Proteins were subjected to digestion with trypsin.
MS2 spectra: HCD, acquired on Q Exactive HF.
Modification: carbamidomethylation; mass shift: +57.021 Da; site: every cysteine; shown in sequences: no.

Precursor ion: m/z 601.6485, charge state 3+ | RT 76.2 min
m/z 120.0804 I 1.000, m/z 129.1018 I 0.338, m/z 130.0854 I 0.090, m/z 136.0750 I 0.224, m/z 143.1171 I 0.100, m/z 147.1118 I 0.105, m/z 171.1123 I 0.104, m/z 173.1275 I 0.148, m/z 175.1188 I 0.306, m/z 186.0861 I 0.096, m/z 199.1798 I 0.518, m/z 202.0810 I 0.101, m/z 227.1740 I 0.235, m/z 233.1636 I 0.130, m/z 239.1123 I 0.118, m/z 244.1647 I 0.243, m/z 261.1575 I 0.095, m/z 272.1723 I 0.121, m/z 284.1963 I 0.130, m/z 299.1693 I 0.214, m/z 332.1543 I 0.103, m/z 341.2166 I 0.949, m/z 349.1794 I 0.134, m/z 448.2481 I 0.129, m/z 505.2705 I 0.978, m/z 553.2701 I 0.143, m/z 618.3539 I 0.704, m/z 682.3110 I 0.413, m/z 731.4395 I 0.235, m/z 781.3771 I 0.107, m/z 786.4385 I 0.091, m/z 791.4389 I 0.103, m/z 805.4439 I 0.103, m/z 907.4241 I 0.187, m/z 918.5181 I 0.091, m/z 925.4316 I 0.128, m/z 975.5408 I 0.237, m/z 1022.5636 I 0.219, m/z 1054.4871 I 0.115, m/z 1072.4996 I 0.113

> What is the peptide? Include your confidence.
1) HTSLNEVGSFLIGVSSR | firm, 99%

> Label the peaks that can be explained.
175.1188 y1
349.1794 y3
448.2481 y4
505.2705 y5
618.3539 y6
731.4395 y7
1022.5636 y10
239.1123 b2
553.2701 b5
682.3110 b6
781.3771 b7
925.4316 b9
1072.4996 b10
332.1543 y3-NH3
907.4241 b9-H2O
1054.4871 b10-H2O
143.1171 int. IG-CO
171.1123 int. IG
199.1798 int. LI-CO
227.1740 int. LI
233.1636 int. FL-CO
261.1575 int. FL
284.1963 int. LIG
120.0804 immonium F

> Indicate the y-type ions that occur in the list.
y1, y3, y4, y5, y6, y7 and y10.

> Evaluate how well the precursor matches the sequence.
The expected m/z is 601.6514, making the error -4.8 ppm.

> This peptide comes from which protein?
Nesprin-2 (Syne2, Q6ZWQ0), residues 627 to 643.